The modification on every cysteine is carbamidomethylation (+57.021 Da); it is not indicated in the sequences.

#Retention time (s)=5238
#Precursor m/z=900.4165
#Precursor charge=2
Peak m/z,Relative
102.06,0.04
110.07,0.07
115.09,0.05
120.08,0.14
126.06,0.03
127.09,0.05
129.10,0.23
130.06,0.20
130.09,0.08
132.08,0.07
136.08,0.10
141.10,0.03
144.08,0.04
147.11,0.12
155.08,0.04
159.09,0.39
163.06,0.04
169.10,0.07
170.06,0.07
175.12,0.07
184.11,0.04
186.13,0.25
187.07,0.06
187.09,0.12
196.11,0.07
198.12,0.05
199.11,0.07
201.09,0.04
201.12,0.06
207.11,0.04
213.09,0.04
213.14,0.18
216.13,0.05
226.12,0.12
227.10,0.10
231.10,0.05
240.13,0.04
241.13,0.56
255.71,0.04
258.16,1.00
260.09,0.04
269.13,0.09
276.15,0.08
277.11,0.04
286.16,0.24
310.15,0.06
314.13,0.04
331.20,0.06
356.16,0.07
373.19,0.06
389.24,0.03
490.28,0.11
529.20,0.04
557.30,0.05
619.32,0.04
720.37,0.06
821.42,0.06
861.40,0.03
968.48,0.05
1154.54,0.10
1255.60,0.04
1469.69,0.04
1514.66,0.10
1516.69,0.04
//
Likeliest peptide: WVSDGTGEFTTETIEK 99%
Error: -4.3 ppm; Matched intensity: 49%; Backbone bonds with an ion: 12 of 15; Observed mass: 1798.818 Da; Order taken from the database: W1-V2, D4-G5, G7-E8
Fragment annotation: 258.16 (a2), 159.09 (W immonium), 286.16 (b2), 129.10 (y1-18), 120.08 (F immonium), 147.11 (y1), 490.28 (y4), 1154.54 (y10), 1514.66 (y14), 276.15 (y2), 130.09 (y1-17), 821.42 (y7), 720.37 (y6), 187.07 (GE internal), 373.19 (b3), 968.48 (y8), 231.10 (TE internal), 619.32 (y5), 277.11 (EF internal), 102.06 (E immonium), 260.09 (SDG internal), 1255.60 (y11), 213.09 (TE-18 internal), 389.24 (y3)

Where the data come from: Proteolysis was carried out with trypsin. How were the spectra acquired? On Q Exactive, using HCD.